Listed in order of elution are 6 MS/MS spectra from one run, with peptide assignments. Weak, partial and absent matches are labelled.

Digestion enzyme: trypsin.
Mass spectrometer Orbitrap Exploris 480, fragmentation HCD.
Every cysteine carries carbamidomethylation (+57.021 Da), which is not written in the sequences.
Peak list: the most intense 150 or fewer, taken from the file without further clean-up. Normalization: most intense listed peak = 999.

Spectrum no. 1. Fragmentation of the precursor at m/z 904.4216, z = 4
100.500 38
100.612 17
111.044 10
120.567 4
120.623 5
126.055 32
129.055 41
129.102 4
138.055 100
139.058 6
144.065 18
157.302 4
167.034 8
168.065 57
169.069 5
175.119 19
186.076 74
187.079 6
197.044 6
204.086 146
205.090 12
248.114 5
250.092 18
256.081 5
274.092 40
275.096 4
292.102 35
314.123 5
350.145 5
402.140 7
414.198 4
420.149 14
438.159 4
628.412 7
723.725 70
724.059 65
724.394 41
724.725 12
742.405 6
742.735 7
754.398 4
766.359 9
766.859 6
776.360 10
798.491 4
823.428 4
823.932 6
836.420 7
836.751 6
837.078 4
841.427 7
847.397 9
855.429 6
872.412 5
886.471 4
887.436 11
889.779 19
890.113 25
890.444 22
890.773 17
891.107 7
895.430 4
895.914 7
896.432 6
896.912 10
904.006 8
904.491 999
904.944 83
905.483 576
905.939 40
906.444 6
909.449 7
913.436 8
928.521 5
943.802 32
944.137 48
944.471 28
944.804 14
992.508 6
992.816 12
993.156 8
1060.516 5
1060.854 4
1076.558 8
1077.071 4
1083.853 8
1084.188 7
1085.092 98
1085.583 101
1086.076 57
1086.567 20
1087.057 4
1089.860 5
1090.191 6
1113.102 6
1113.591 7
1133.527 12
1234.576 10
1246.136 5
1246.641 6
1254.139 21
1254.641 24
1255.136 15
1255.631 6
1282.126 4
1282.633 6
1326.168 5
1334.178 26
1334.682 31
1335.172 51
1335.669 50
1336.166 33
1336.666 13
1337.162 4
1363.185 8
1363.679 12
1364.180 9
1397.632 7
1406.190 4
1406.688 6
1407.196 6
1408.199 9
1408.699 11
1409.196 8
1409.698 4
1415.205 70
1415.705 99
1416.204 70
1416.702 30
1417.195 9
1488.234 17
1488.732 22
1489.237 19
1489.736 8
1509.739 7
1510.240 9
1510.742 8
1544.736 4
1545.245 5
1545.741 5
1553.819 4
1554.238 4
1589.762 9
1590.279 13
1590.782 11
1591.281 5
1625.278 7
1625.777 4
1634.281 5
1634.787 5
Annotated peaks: nothing assigned
Interpretation: unidentified

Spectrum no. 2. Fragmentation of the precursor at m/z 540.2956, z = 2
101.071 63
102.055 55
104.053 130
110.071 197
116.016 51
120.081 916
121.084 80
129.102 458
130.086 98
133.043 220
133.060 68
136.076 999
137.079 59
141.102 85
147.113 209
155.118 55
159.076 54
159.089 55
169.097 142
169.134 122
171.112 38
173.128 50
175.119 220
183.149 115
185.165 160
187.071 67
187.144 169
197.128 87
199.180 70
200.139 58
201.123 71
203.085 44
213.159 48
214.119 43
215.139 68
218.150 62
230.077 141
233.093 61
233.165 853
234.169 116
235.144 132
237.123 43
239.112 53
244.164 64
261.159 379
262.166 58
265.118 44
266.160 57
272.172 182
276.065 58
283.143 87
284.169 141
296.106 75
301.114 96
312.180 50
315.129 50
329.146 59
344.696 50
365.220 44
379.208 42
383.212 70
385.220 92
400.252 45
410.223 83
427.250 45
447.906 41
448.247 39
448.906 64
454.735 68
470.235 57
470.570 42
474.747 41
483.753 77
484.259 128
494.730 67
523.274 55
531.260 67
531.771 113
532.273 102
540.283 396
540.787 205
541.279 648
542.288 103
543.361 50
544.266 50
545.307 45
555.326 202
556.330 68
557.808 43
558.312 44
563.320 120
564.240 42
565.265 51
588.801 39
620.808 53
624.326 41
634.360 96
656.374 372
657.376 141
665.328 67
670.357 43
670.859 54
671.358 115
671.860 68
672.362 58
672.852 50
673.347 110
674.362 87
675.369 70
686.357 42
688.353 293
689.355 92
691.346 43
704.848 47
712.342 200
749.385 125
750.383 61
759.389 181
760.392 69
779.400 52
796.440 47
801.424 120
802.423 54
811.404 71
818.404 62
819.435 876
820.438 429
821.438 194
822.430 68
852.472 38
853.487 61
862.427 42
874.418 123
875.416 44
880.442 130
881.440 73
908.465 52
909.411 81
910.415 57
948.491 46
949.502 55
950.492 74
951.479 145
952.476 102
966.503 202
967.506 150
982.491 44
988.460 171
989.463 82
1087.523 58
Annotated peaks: nothing assigned
Interpretation: unidentified
Several fragments fit a peptide of similar m/z: KLASYADCYVNDAFGTAHR, charge 4, m/z 540.51; its peaks: y1 175.119, y2 312.180, y4 484.259, b5 563.320, b6 634.360, y6 688.353, b7 749.385, y7 759.389, y8 874.418, b8 909.411, y9 988.460, y10 1087.523

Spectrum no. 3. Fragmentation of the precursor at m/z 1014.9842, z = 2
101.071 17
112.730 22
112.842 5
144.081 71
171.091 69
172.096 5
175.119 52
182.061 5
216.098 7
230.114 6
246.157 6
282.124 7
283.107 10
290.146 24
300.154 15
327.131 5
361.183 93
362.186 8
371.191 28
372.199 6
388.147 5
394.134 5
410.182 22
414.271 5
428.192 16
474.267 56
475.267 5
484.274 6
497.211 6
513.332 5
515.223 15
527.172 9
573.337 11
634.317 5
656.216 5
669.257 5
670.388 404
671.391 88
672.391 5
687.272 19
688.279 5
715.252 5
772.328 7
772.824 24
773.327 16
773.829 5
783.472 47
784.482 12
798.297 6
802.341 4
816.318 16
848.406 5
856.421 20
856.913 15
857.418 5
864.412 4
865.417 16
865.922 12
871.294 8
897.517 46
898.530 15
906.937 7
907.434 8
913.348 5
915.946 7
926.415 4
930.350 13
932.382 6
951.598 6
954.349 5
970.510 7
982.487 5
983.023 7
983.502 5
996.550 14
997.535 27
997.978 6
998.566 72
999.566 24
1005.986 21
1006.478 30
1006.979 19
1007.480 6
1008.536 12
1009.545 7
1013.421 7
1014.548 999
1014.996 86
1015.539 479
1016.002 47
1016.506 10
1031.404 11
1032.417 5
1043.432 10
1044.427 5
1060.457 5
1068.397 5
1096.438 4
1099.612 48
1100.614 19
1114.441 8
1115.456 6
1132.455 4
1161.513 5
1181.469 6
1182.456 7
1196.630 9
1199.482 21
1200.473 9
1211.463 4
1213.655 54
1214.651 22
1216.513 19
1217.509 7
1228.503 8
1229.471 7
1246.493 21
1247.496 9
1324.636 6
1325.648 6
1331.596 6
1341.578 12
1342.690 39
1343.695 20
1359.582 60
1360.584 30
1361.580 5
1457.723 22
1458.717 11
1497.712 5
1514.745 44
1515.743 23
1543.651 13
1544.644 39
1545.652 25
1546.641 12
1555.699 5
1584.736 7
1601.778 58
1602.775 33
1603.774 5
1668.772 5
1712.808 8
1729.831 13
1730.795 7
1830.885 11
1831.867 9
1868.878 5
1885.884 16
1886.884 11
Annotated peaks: nothing assigned
Interpretation: none found

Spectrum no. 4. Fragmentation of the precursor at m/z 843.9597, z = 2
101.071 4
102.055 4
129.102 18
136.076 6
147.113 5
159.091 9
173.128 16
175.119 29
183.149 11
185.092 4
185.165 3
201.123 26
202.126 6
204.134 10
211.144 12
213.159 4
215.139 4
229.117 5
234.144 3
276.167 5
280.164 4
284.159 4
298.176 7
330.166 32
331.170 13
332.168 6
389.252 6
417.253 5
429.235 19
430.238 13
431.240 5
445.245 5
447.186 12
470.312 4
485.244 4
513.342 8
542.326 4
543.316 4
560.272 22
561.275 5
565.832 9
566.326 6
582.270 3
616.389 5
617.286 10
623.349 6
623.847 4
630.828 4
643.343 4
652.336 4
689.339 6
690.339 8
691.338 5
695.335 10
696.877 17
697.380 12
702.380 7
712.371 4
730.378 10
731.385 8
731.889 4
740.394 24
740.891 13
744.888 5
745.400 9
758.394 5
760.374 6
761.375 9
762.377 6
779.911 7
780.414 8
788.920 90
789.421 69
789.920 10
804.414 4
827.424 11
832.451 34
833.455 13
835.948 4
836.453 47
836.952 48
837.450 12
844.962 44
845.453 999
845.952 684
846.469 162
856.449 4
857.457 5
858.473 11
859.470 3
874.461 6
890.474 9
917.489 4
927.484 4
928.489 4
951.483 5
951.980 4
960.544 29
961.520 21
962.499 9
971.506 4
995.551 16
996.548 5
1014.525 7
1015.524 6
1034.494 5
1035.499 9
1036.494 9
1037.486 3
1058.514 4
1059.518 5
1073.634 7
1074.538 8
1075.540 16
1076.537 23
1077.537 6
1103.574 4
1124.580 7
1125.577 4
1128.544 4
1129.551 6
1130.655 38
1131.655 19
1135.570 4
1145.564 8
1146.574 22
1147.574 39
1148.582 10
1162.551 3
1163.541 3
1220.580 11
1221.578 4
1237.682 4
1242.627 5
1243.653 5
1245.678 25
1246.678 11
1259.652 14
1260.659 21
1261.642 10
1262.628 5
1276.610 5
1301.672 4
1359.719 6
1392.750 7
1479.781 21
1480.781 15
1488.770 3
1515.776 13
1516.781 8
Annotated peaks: nothing assigned
Interpretation: none found
Several fragments fit a peptide of similar m/z: SLEVIANSLAGFNHSK, charge 2, m/z 843.94; its peaks: y1 147.113, b2 201.123, y2 234.144, b3 330.166, b4 429.235, y4 485.244, y6 689.339, y7 760.374, y10 1074.538, y11 1145.564

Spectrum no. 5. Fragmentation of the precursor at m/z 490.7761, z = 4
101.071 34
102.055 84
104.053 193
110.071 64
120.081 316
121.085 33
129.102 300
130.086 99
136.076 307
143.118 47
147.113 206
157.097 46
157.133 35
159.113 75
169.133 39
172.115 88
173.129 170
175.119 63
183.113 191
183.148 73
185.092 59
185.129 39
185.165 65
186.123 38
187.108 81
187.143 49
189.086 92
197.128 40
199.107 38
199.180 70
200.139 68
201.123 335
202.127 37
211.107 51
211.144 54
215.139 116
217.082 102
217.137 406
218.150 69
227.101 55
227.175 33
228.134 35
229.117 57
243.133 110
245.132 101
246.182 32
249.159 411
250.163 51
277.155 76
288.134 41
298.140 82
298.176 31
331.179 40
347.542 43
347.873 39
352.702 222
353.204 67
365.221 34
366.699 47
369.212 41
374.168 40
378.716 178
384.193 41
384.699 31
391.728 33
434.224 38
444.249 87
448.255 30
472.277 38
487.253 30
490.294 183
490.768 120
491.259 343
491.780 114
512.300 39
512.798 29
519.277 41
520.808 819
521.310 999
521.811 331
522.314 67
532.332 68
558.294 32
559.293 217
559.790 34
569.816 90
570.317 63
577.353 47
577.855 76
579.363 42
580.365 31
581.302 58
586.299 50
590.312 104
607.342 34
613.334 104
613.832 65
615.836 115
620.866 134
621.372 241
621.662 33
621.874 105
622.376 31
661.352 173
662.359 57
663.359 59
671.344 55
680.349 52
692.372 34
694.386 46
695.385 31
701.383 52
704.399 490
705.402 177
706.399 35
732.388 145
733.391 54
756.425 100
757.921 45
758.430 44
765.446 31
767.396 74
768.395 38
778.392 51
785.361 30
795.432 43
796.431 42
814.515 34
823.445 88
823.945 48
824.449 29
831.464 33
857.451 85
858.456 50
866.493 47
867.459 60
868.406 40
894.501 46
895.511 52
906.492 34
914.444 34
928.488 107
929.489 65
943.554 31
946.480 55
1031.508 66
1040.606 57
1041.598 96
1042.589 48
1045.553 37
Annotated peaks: nothing assigned
Interpretation: no peptide assigned
Several fragments fit a peptide of similar m/z: VSEMIDKLVDVAAAEKDK, charge 4, m/z 491.01; its peaks: y1 147.113, b2 187.108, y4 519.277, y5 590.312, y6 661.352, y7 732.388, y9 946.480, y10 1045.553

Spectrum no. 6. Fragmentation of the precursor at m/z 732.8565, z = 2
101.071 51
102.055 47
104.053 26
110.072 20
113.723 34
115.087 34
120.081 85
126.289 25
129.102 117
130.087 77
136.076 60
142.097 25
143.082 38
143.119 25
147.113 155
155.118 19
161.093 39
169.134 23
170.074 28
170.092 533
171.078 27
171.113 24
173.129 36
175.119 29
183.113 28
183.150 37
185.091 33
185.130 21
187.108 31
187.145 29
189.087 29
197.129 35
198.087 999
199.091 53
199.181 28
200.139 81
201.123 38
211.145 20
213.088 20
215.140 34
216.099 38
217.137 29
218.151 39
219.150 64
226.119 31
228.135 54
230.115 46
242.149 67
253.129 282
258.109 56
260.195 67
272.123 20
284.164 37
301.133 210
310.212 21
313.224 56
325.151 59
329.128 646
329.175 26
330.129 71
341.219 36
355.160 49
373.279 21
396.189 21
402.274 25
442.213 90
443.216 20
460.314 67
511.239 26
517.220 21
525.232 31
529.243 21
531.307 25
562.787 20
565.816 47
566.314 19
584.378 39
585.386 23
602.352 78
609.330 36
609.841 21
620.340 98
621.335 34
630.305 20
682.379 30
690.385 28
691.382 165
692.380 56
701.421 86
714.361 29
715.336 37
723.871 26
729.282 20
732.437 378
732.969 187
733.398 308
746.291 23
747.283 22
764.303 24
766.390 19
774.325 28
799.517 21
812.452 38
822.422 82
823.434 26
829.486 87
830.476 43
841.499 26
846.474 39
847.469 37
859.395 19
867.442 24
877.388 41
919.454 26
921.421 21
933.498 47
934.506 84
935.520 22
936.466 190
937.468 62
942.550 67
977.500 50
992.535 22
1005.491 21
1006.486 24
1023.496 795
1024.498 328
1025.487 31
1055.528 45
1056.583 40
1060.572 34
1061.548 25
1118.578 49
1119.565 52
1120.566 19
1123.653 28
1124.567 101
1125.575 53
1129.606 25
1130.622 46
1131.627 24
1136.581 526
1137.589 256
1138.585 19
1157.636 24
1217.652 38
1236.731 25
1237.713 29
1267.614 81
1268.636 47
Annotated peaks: nothing assigned
Interpretation: no reliable match